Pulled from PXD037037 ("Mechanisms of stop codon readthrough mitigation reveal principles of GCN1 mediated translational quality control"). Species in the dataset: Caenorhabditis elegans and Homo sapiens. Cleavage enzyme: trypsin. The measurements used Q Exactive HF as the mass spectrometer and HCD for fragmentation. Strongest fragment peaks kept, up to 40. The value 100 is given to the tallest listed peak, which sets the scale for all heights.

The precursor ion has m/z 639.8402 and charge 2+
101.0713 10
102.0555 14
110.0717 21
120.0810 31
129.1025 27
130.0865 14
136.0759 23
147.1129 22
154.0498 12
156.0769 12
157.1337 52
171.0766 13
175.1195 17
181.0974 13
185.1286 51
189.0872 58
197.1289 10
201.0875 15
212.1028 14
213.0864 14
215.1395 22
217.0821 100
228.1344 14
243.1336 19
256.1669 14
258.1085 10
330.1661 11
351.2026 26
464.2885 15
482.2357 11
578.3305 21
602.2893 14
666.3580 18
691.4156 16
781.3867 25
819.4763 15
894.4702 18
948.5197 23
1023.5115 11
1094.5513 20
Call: ALAEIDALSGYR (prob. 99%)
Monoisotopic mass: 1277.6616 Da; Share of listed intensity explained: 32%; Protein match: TEP1-F (tep-1, Q7YTU0); Specificity: one end was not made by the enzyme
Peaks accounted for:
- 102.06: immonium E
- 136.08: immonium Y
- 157.13: a2
- 175.12: y1
- 185.13: b2
- 256.17: b3
- 482.24: y4
- 666.36: y6
- 781.39: y7
- 894.47: y8
- 1023.51: y9
- 1094.55: y10